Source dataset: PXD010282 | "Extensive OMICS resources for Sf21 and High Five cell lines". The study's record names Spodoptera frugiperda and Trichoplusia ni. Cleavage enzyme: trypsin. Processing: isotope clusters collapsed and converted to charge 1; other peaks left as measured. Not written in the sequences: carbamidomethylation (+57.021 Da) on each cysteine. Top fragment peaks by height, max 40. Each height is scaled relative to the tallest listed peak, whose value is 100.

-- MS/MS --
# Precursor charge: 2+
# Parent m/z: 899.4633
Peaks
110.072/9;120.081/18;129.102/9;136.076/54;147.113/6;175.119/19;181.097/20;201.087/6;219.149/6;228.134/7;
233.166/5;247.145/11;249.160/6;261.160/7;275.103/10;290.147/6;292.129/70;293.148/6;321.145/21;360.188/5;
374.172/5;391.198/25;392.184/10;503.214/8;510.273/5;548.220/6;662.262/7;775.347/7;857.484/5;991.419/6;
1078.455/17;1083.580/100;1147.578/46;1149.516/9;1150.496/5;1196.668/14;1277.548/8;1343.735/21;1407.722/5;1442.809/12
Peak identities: 175.12 (y1 +R), 1147.58 (y10), 1407.72 (y12 +FL), 292.13 (b2 +YQ), 391.20 (b3 +V), 857.48 (y8-CH4SO), 1083.58 (y10-CH4SO), 1196.67 (y11-CH4SO), 1343.74 (y12-CH4SO), 1442.81 (y13-CH4SO), 275.10 (b2-NH3), 374.17 (b3-NH3), 219.15 (int. VF-CO), 228.13 (int. QV), 233.17 (int. FL-CO), 247.15 (int. VF), 261.16 (int. FL), 120.08 (imm(F)), 136.08 (imm(Y))
Rank 1: YQVFLPESLM[Oxidation]QTGIR, probability 0.90
Modifications: oxidation on M10 | Monoisotopic mass: 1796.9131 Da | Mass error: -0.6 ppm | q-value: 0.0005 | Source protein: Uncharacterized protein LOC118279730 (LOC118279730, A0A9R0E4N4) | Protein positions: 463-477